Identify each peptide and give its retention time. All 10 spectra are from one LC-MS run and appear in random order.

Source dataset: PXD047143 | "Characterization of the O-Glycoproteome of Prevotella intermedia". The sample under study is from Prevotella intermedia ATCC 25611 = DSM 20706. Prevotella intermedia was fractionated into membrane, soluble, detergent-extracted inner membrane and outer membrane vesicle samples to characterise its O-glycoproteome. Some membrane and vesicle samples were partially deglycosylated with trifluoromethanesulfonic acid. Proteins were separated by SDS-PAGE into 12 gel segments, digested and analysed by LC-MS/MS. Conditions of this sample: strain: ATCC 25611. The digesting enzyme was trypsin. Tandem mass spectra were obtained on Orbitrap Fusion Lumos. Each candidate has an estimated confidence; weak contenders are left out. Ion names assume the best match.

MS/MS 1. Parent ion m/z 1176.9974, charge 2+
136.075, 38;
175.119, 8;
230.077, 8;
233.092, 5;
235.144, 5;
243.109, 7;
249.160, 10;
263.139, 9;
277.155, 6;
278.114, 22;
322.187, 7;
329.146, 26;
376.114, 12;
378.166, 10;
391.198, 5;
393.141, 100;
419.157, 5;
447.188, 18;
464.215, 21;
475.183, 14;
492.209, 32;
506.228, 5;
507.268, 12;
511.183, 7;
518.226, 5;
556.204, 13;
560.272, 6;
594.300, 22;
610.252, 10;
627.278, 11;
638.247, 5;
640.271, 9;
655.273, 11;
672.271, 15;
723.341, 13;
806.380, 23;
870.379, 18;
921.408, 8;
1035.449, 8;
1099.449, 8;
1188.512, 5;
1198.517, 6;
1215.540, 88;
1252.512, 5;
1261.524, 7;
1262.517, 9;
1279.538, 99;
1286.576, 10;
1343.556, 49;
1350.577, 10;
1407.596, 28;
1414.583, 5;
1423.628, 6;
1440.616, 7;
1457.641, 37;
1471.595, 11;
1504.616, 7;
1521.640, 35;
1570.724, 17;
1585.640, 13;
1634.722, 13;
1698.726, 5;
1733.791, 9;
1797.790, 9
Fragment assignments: 175.119 is y1 +R | 322.187 is y2 +F | 507.268 is y4 +GQ | 594.300 is y5 +S | 723.341 is y6 +E | 870.379 is y7 +M(ox) | 1099.449 is y9 +ND | 672.271 is y11++ +PM(ox) | 1414.583 is y12 +A | 1471.595 is y13 +G | 1585.640 is y14 +N | 1698.726 is y15 +I | 278.114 is b2 +YN | 393.141 is b3 +D | 492.209 is b4 +V | 655.273 is b5 +Y | 806.380 is y7-CH4SO | 1035.449 is y9-CH4SO | 1279.538 is y11-CH4SO | 640.271 is y11-CH4SO++ | 1407.596 is y13-CH4SO | 1521.640 is y14-CH4SO | 1634.722 is y15-CH4SO | 1797.790 is y16-CH4SO | 376.114 is b3-NH3 | 475.183 is b4-NH3 | 638.247 is b5-NH3 | 921.408 is b8-H2O | 1350.577 is b12-H2O | 464.215 is a4 | 627.278 is a5 | 230.077 is internal-ND | 235.144 is internal-VY-CO | 243.109 is internal-NGA | 249.160 is internal-YI-CO | 263.139 is internal-VY | 277.155 is internal-YI | 329.146 is internal-NDV | 378.166 is internal-DVY | 391.198 is internal-YIN | 136.075 is Y immonium
Peptide: YNDVYINGAPM(ox)NDM(ox)ESGQFR
Match confidence: almost certain, 99%
Eluted at 34.3 min

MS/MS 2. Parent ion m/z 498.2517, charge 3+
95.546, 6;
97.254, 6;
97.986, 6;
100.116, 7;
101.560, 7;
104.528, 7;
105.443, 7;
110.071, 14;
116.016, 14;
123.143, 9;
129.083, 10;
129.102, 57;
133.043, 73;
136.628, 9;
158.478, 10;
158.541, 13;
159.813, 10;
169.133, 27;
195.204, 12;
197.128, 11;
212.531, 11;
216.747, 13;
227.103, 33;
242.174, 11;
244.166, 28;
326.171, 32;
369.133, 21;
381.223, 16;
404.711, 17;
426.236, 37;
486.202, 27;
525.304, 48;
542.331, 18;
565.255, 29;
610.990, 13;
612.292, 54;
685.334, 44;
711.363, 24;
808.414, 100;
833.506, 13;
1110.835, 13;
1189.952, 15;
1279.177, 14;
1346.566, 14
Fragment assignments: 244.166 is y2 +PK | 381.223 is y3 +H | 612.292 is y5 +C(cam)A | 711.363 is y6 +V | 808.414 is y7 +P | 404.711 is y7++ | 426.236 is b4 | 525.304 is b5 +V | 685.334 is b6 +C(cam) | 129.102 is y1-H2O | 326.171 is internal-PEV | 369.133 is internal-C(cam)AH | 486.202 is internal-PEVC(cam) | 565.255 is internal-PVC(cam)AH | 110.071 is H immonium | 133.043 is C(cam) immonium
Peptide: KAPEVC(cam)PVC(cam)AHPK
Match confidence: almost certain, 99%
Eluted at 20.1 min

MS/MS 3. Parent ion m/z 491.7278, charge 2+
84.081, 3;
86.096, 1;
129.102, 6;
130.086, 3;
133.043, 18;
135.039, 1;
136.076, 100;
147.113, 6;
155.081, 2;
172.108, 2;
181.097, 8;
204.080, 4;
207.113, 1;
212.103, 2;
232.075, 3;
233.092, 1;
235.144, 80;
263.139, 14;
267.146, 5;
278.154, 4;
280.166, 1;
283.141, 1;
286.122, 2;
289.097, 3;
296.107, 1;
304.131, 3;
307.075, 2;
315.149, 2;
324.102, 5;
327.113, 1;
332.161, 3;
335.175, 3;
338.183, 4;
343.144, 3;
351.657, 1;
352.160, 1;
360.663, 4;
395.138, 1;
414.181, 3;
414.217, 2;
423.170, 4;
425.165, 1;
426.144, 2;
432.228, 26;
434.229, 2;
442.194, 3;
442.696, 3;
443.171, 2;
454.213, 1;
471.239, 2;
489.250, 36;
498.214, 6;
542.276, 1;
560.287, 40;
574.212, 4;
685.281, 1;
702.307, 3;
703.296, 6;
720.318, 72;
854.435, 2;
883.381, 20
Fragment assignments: 147.113 is y1 +K | 278.154 is y2 +M | 335.175 is y3 +G | 432.228 is y4 +P | 489.250 is y5 +G | 560.287 is y6 +A | 720.318 is y7 +C(cam) | 360.663 is y7++ | 883.381 is y8 +Y | 442.194 is y8++ | 263.139 is b2 +VY | 423.170 is b3 +C(cam) | 129.102 is y1-H2O | 130.086 is y1-NH3 | 414.217 is y4-H2O | 703.296 is y7-NH3 | 235.144 is a2 | 155.081 is internal-GP | 204.080 is internal-C(cam)A-CO | 212.103 is internal-GPG | 232.075 is internal-C(cam)A | 283.141 is internal-AGPG | 286.122 is internal-PGM | 289.097 is internal-C(cam)AG | 296.107 is internal-YC(cam)-CO | 324.102 is internal-YC(cam) | 343.144 is internal-GPGM | 395.138 is internal-YC(cam)A | 84.081 is K-NH3 immonium | 133.043 is C(cam) immonium | 136.076 is Y immonium | 442.696 is y8++ M+1
Peptide: VYC(cam)AGPGMK
Match confidence: almost certain, 99%
Eluted at 22.1 min

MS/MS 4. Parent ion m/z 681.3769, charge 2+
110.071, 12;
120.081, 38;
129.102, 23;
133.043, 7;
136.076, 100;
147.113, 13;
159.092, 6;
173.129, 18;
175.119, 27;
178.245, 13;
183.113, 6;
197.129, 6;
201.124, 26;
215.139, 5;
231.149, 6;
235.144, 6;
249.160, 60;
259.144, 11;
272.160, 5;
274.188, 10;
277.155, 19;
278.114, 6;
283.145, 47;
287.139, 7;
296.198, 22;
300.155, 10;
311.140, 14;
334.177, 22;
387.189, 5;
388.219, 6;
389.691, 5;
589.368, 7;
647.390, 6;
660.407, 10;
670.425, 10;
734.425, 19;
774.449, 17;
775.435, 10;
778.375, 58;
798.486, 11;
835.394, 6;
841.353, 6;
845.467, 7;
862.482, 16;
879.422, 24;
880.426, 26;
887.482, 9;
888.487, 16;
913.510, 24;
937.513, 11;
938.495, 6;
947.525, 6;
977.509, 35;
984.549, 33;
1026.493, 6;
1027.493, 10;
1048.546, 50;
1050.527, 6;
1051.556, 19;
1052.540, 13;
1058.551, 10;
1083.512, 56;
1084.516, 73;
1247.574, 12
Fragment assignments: 175.119 is y1 +R | 274.188 is y2 +V | 647.390 is y5 +M(ox)LI | 734.425 is y6 +S | 862.482 is y7 +Q | 977.509 is y8 +D | 1048.546 is y9 +A | 201.124 is b2 +LS | 670.425 is y6-CH4SO | 798.486 is y7-CH4SO | 913.510 is y8-CH4SO | 984.549 is y9-CH4SO | 183.113 is b2-H2O | 296.198 is b3-H2O | 173.129 is a2 | 272.160 is internal-SIA | 300.155 is internal-IAD | 387.189 is internal-SIAD
Peptide: LSIADQSM(ox)LIVR
Match confidence: almost certain, 99%
Eluted at 44.1 min

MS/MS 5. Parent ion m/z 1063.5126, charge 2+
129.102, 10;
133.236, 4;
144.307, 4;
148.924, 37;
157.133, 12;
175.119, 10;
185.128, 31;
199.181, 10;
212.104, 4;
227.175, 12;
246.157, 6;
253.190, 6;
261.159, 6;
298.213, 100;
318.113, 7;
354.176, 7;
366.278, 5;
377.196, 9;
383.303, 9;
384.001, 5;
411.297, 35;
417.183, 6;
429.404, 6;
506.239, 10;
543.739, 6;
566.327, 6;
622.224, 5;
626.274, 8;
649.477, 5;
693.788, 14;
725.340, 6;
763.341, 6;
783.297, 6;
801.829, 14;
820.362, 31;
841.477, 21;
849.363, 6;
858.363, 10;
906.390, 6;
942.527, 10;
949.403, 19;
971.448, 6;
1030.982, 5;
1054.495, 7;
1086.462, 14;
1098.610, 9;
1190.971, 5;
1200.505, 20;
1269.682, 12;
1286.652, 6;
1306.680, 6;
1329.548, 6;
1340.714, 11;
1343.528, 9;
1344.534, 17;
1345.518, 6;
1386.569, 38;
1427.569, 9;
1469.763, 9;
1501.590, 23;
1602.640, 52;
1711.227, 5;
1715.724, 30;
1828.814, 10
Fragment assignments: 175.119 is y1 +R | 246.157 is y2 +A | 377.196 is y3 +M | 506.239 is y4 +E | 763.341 is y7 +GAE | 820.362 is y8 +G | 949.403 is y9 +E | 1086.462 is y10 +H | 543.739 is y10++ | 1200.505 is y11 +N | 1329.548 is y12 +E | 1386.569 is y13 +G | 693.788 is y13++ | 1501.590 is y14 +D | 1602.640 is y15 +T | 801.829 is y15++ | 1715.724 is y16 +I | 858.363 is y16++ | 1828.814 is y17 +I | 971.448 is y18++ +I | 185.128 is b2 +AI | 298.213 is b3 +I | 411.297 is b4 +I | 849.363 is y16-H2O++ | 906.390 is y17-NH3++ | 157.133 is a2 | 383.303 is a4 | 199.181 is internal-II-CO | 227.175 is internal-II
Peptide: AIIIITDGENHEGGAEEMAR
Match confidence: almost certain, 99%
Another precursor seems to contribute: LKDMAVEAGNGVTPQQLVEK [z=2] - 841.477 is y7 | 942.527 is y8 | 1098.610 is y10 | 1269.682 is y12 | 1340.714 is y13 | 1469.763 is y14
Eluted at 34.2 min

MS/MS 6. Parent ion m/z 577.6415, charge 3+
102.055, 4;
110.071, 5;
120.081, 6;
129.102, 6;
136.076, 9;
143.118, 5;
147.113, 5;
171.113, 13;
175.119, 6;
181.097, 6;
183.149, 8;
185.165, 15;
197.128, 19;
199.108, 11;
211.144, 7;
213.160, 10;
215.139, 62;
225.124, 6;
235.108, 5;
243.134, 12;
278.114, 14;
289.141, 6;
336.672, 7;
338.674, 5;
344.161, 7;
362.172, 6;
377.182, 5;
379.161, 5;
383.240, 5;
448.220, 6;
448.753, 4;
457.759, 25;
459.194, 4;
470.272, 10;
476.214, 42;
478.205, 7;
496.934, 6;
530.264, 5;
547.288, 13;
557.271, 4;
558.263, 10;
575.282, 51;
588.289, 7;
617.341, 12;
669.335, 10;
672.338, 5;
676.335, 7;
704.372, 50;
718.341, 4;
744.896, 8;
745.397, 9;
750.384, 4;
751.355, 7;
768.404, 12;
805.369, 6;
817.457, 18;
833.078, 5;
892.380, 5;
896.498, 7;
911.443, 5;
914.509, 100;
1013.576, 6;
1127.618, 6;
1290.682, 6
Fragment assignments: 147.113 is y1 +K | 383.240 is y3 +HV | 470.272 is y4 +S | 617.341 is y5 +F | 704.372 is y6 +S | 817.457 is y7 +L | 914.509 is y8 +P | 457.759 is y8++ | 1013.576 is y9 +V | 1127.618 is y10 +N | 1290.682 is y11 +Y | 744.896 is y13++ +PT | 496.934 is y13+++ | 243.134 is b2 +EL | 718.341 is b6 | 129.102 is y1-H2O | 896.498 is y8-H2O | 448.753 is y8-H2O++ | 225.124 is b2-H2O | 102.055 is a1 | 215.139 is a2 | 171.113 is internal-PT-CO | 181.097 is internal-PT-H2O | 183.149 is internal-LP-CO | 197.128 is internal-VP | 199.108 is internal-PT | 211.144 is internal-LP | 235.108 is internal-SF | 278.114 is internal-YN | 344.161 is internal-PTY-H2O | 362.172 is internal-PTY | 377.182 is internal-YNV | 379.161 is internal-TYN | 476.214 is internal-PTYN | 575.282 is internal-PTYNV | 669.335 is internal-PLSFSH | 672.338 is internal-PTYNVP | 110.071 is H immonium | 120.081 is F immonium | 136.076 is Y immonium | 745.397 is y13++ M+1
Peptide: ELPTYNVPLSFSHVK
Match confidence: almost certain, 99%
Eluted at 39.7 min

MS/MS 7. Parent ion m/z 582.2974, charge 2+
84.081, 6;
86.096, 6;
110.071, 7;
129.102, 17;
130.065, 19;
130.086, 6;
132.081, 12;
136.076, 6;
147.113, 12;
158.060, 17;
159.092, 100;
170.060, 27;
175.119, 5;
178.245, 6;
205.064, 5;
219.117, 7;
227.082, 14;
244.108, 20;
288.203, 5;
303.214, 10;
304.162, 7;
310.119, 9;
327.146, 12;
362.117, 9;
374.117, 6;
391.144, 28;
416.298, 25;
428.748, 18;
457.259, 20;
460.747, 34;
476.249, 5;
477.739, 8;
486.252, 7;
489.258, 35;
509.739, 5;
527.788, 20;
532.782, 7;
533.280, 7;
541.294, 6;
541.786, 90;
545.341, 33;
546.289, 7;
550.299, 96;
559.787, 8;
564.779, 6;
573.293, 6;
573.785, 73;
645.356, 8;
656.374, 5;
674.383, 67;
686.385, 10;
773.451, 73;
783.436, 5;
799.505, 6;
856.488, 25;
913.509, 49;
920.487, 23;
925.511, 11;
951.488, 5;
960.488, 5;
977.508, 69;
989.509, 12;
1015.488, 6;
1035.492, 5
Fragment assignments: 147.113 is y1 +K | 303.214 is y2 +R | 416.298 is y3 +L | 545.341 is y4 +E | 674.383 is y5 +E | 773.451 is y6 +V | 920.487 is y7 +M(ox) | 460.747 is y7++ | 977.508 is y8 +G | 489.258 is y8++ | 244.108 is b2 +WG | 391.144 is b3 +M(ox) | 129.102 is y1-H2O | 130.086 is y1-NH3 | 656.374 is y5-H2O | 856.488 is y7-CH4SO | 428.748 is y7-CH4SO++ | 913.509 is y8-CH4SO | 960.488 is y8-NH3 | 457.259 is y8-CH4SO++ | 327.146 is b3-CH4SO | 550.299 is precursor-CH4SO++ | 573.293 is precursor-H2O++ | 573.785 is precursor-NH3++ | 205.064 is internal-GM(ox) | 84.081 is K-NH3 immonium | 86.096 is L/I immonium | 159.092 is W immonium
Peptide: WGM(ox)VEELRK
Match confidence: almost certain, 99%
Eluted at 24.7 min

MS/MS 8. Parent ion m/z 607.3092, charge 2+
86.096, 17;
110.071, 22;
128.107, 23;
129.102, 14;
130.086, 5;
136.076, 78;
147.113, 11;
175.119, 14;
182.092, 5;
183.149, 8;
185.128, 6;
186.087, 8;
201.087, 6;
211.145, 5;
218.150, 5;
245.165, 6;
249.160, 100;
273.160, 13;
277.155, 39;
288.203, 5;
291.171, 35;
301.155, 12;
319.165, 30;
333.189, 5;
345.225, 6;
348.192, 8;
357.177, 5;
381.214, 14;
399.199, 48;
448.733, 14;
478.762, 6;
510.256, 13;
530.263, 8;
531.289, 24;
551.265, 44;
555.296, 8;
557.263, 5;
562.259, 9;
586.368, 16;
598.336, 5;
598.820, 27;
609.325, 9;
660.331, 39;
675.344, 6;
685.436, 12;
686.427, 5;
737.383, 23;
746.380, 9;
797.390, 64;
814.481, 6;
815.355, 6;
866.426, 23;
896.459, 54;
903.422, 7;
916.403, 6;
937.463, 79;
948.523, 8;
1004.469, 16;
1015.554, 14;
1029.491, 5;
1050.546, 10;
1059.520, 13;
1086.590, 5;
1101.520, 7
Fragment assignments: 147.113 is y1 +K | 218.150 is y2 +A | 381.214 is y3 +Y | 510.256 is y4 +E | 609.325 is y5 +V | 737.383 is y7 +GA | 866.426 is y8 +E | 937.463 is y9 +A | 1050.546 is y10 +L | 277.155 is b2 +YL | 348.192 is b3 +A | 129.102 is y1-H2O | 130.086 is y1-NH3 | 249.160 is a2 | 357.177 is internal-EGAV | 86.096 is L/I immonium | 136.076 is Y immonium
Peptide: YLAEGAVEYAK
Match confidence: almost certain, 99%
Another precursor seems to contribute: QASNEVNALIR [z=2] - 175.119 is y1 | 288.203 is y2 | 586.368 is y5 | 685.436 is y6 | 814.481 is y7 | 1015.554 is y9 | 1086.590 is y10
Eluted at 30.0 min

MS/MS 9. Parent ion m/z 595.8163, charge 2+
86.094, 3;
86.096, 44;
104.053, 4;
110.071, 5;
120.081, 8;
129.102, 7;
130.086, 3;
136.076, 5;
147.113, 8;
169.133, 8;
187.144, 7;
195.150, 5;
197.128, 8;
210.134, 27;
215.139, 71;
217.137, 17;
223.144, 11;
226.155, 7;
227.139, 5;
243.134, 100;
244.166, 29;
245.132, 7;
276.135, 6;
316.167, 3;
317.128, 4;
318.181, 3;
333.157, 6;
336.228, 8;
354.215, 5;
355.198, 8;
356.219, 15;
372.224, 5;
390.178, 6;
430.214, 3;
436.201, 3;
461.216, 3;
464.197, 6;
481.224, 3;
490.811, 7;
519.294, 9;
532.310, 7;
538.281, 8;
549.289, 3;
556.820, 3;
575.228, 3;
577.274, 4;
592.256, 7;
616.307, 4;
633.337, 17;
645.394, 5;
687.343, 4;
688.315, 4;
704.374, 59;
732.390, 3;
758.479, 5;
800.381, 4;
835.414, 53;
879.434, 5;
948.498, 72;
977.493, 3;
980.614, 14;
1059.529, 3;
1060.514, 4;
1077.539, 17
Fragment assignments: 147.113 is y1 +K | 244.166 is y2 +P | 372.224 is y3 +Q | 519.294 is y4 +F | 633.337 is y5 +N | 704.374 is y6 +A | 835.414 is y7 +M | 948.498 is y8 +I | 1077.539 is y9 +E | 243.134 is b2 +IE | 356.219 is b3 +I | 129.102 is y1-H2O | 130.086 is y1-NH3 | 226.155 is y2-H2O | 227.139 is y2-NH3 | 354.215 is y3-H2O | 355.198 is y3-NH3 | 616.307 is y5-NH3 | 687.343 is y6-NH3 | 1059.529 is y9-H2O | 1060.514 is y9-NH3 | 215.139 is a2 | 217.137 is internal-IM-CO | 245.132 is internal-IM | 276.135 is internal-FQ | 316.167 is internal-IMA | 317.128 is internal-MAN | 333.157 is internal-ANF | 390.178 is internal-NFQ | 430.214 is internal-IMAN | 461.216 is internal-ANFQ | 464.197 is internal-MANF | 86.096 is L/I immonium | 104.053 is M immonium | 120.081 is F immonium
Peptide: IEIMANFQPK
Match confidence: almost certain, 99%
Eluted at 38.1 min

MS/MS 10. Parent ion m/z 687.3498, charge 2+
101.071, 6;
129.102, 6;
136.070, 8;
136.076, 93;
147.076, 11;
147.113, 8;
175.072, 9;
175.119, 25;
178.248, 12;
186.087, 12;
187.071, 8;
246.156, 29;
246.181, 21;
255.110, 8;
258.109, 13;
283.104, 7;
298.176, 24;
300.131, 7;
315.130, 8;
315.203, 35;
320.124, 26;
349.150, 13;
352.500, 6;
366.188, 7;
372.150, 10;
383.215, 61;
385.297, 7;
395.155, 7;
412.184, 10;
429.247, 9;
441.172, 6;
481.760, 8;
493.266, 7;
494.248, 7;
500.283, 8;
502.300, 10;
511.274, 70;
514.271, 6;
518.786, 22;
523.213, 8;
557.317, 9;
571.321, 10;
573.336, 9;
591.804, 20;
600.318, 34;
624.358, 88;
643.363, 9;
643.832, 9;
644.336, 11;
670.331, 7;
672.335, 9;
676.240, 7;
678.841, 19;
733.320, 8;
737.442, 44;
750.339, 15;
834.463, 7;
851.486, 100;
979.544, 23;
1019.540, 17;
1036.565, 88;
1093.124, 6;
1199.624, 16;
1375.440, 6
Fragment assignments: 175.119 is y1 +R | 246.156 is y2 +A | 383.215 is y3 +H | 511.274 is y4 +Q | 624.358 is y5 +L | 737.442 is y6 +L | 851.486 is y7 +N | 979.544 is y8 +Q | 1036.565 is y9 +G | 518.786 is y9++ | 1199.624 is y10 +Y | 600.318 is y10++ | 643.832 is y11++ +S | 175.072 is b2 +SS | 395.155 is b4 +YG | 523.213 is b5 +Q | 750.339 is b7 +NL | 366.188 is y3-NH3 | 493.266 is y4-H2O | 494.248 is y4-NH3 | 834.463 is y7-NH3 | 481.760 is y8-NH3++ | 1019.540 is y9-NH3 | 591.804 is y10-NH3++ | 320.124 is b3-H2O | 733.320 is b7-NH3 | 147.076 is a2 | 678.841 is precursor-NH3++ | 186.087 is internal-GQ | 300.131 is internal-GQN | 349.150 is internal-YGQ | 101.071 is Q immonium | 136.076 is Y immonium | 644.336 is y11++ M+1
Peptide: SSYGQNLLQHAR
Match confidence: almost certain, 99%
Eluted at 25.8 min